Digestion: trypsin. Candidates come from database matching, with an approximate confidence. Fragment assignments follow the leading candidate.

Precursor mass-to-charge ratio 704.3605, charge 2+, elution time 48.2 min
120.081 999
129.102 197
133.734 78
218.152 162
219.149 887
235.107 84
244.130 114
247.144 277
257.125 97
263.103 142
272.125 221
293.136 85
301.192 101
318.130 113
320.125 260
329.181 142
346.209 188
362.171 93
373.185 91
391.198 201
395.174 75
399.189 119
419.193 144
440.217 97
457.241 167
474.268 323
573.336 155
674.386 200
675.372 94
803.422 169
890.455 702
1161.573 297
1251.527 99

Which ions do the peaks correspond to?
218.152 is y(2)+ +AK, 346.209 is y(3)+ +Q, 474.268 is y(4)+ +Q, 573.336 is y(5)+ +V, 674.386 is y(6)+ +T, 803.422 is y(7)+ +E, 890.455 is y(8)+ +S, 1161.573 is y(11)+ +DGV, 247.144 is b(2)+ +VF, 362.171 is b(3)+ +D, 419.193 is b(4)+ +G, 129.102 is y(1)-H2O+, 329.181 is y(3)-NH3+, 457.241 is y(4)-NH3+, 219.149 is a(2)+, 391.198 is a(4)+, 235.107 is int FD-CO, 244.130 is int GVS, 257.125 is int QQ, 263.103 is int FD, 272.125 is int DGV, 318.130 is int SET, 320.125 is int FDG, 120.081 is immonium F

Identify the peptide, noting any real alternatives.
VFDGVSETVQQAK
Chance of being right: 0.99

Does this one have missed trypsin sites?
Missed sites: 0.

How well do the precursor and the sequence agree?
Error in ppm: +1.6 (calculated m/z 704.3594).